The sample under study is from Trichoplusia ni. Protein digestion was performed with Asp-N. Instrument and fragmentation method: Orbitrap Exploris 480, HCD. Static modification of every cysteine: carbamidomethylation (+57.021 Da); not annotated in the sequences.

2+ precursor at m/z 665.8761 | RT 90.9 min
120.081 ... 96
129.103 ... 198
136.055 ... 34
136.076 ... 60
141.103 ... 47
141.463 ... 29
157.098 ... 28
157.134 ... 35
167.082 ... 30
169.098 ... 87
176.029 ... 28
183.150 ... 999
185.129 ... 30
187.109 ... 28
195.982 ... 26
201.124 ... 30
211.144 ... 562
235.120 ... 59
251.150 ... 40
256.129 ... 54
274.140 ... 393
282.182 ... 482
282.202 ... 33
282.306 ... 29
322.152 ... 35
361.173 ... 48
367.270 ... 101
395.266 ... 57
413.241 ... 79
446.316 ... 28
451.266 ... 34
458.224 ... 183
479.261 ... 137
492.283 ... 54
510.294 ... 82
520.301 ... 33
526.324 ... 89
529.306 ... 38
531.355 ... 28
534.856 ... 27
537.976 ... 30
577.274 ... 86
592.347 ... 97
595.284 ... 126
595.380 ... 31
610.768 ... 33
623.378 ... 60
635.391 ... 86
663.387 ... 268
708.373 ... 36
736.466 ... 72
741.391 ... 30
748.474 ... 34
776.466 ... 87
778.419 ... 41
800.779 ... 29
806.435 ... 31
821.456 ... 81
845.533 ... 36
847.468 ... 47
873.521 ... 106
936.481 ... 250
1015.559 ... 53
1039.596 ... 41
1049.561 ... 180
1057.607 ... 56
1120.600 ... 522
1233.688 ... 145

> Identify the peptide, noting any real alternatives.
PLAIDLLHPSPAS
ID confidence: 0.90

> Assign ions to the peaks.
  274.140 y3
  361.173 y4
  458.224 y5
  595.284 y6
  708.373 y7
  821.456 y8
  936.481 y9
  1049.561 y10
  1120.600 y11
  1233.688 y12
  211.144 b2
  282.182 b3
  395.266 b4
  510.294 b5
  623.378 b6
  736.466 b7
  873.521 b8
  1057.607 b10
  529.306 b10++
  256.129 y3-H2O
  577.274 y6-H2O
  492.283 b5-H2O
  1039.596 b10-H2O
  520.301 b10-H2O++
  183.150 a2
  367.270 a4
  595.380 a6
  141.103 internal PA-CO
  157.134 internal LA-CO
  169.098 internal PA
  185.129 internal LA
  235.120 internal HP
  251.150 internal LH
  322.152 internal HPS
  413.241 internal LAID
  479.261 internal DLLH

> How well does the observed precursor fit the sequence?
The theoretical value, m/z 665.8719, yields a relative error of +6.3 ppm.

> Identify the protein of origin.
40S ribosomal protein S27 (LOC113499356, A0A7E5W4Q2), residues 2 to 14.

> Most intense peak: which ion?
Peak at m/z 183.150, assigned a2: the first 2 residues (PL), charge 1+, minus CO.

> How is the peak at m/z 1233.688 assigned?
At m/z 1233.688 the ion is y12, which denotes the last 12 residues (LAIDLLHPSPAS), charge 1+.